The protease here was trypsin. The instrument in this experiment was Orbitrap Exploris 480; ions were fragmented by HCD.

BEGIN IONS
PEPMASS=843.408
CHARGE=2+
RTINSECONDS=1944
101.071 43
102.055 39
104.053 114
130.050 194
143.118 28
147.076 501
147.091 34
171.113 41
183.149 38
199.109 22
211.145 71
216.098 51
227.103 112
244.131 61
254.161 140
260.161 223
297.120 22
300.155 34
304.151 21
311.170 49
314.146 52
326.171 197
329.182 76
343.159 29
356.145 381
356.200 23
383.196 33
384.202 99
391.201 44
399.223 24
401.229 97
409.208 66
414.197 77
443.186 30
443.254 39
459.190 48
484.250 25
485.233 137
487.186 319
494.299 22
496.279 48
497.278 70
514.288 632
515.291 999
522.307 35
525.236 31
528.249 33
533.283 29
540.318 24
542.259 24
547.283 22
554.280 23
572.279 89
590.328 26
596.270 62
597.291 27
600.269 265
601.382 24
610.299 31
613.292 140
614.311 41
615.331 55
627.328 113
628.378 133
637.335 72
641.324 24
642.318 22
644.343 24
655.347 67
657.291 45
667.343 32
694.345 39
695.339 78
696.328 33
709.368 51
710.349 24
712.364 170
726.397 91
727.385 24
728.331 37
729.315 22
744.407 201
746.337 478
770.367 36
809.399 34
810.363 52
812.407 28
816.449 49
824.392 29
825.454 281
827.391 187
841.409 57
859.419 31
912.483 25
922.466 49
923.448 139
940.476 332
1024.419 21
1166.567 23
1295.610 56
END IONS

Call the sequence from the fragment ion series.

The precursor at m/z 843.408, charge 2+, has a neutral mass of 1684.801 Da.

Stepping through the y ions from the C-terminus, beginning from water plus a proton (19.018):
y1 147.076: +128.058 = Q
y2 260.161: +113.085 = L/I
y3 391.201: +131.040 = M
y? 746.337: +355.136 = an unread stretch
y? 859.419: +113.082 = L/I
Beyond the last y ion, up to the whole peptide (MH+): 826.39 = an unread stretch

b series, N-terminal residue first, counted from a proton (1.007):
b2 171.113: +170.106 = a gap that fits A + V, or G + L/I (order open)
b3 300.155: +129.042 = E
b4 414.197: +114.042 = N
b5 485.233: +71.036 = A
b6 613.292: +128.059 = Q
b7 712.364: +99.072 = V
b8 827.391: +115.027 = D
b9 940.476: +113.085 = L/I
b11 1166.567: +226.091 = a gap that fits E + P (order open)
b12 1295.610: +129.043 = E
(MH+ - H2O) less the final b ion: 372.19 = an unread stretch

So far the sequence reads [170.106]ENAQVDL[226.091]EMLQ, with masses in place of the unread parts. Each L may be isoleucine.

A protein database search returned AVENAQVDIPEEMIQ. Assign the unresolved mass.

170.106 Da is AV, whose residues add up to 170.106.
226.091 Da is PE, whose residues add up to 226.095.
The whole peptide comes to 1684.798 Da, against 1684.801 measured.

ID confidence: secure, 99%
Annotation:
147.08: y1+
260.16: y2+
391.20: y3+
746.34: y6+
859.42: y7+
171.11: b2+
300.16: b3+
414.20: b4+
485.23: b5+
613.29: b6+
712.36: b7+
827.39: b8+
940.48: b9+
1166.57: b11+
1295.61: b12+
130.05: y1-NH3+
728.33: y6-H2O+
729.32: y6-NH3+
841.41: y7-H2O+
596.27: b6-NH3+
694.35: b7-H2O+
695.34: b7-NH3+
810.36: b8-NH3+
922.47: b9-H2O+
923.45: b9-NH3+
143.12: a2+
912.48: a9+
314.15: int NAQ
326.17: int DIP
343.16: int VEN
356.15: int PEE
443.19: int ENAQ
487.19: int PEEM
600.27: int PEEMI
101.07: imm. Q
102.06: imm. E
104.05: imm. M